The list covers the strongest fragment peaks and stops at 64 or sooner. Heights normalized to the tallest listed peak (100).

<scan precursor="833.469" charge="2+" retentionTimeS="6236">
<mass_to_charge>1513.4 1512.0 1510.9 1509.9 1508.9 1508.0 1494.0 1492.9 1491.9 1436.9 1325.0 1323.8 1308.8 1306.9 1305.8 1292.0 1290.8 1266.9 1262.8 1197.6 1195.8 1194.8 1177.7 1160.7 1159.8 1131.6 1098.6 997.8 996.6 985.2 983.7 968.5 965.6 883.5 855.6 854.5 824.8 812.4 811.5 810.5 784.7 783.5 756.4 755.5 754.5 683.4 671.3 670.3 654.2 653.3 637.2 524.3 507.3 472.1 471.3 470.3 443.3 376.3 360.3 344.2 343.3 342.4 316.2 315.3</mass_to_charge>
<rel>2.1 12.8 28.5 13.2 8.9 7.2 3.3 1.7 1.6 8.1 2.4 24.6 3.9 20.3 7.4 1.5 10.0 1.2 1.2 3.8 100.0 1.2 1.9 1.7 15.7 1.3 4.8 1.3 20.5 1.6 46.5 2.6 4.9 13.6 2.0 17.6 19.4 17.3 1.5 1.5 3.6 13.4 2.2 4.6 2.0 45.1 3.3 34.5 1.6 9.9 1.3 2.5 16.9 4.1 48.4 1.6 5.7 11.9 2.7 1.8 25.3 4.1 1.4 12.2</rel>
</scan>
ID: [+229.1629]-IQPDEAIYMK[+229.1629]
Match probability: 99%
Mods: a TMT 6/10/11-plex tag on the N-terminus and a TMT 6/10/11-plex tag on K10 | Formula: C70[13C]8H126N14[15N]2O21S | Calculated monoisotopic mass: 1664.9213 Da | Matched intensity: 77% | Cleavages seen: 9 of 9 | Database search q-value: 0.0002 | Source protein: Glucose-6-phosphate 1-dehydrogenase (PAPYR_3263, A0ABQ8UN60) | Location: 952-961 | Precursor neutral mass: 1664.923 Da | Order taken from the database: none
Fragment ions: a1 at 315.3, b1 at 343.3, y1 at 376.3, a2 at 443.3, b2 at 471.3, y2 at 507.3, y3-NH3 or y9-H2O^2 at 653.3, y3 at 670.3, y3 13C at 671.3, b4 at 683.4, y4 at 783.5, b5 at 812.4, parent-H2O^2 at 824.8, y5 at 854.5, y5 13C at 855.6, b6 at 883.5, y6-H2O at 965.6, a7 at 968.5, y6 at 983.7, b7 at 996.6, b7 13C at 997.8, y7 at 1098.6, b8 at 1159.8, b8 13C at 1160.7, y8 at 1195.8, b9 at 1290.8, b9 13C at 1292.0, y9-H2O at 1305.8, y9 at 1323.8, y9 13C at 1325.0

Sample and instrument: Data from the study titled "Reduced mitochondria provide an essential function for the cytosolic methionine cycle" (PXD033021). The sample was sourced from Paratrimastix pyriformis. Experimental condition: material: cells; tmt channels: differential centrifugation subcellular fractions (LOPIT). Peptides were generated by digestion with trypsin. The peptide ions were fragmented by CID; the mass spectrometer was Orbitrap Fusion. Fragment masses are of low resolution, good to about 0.5 m/z.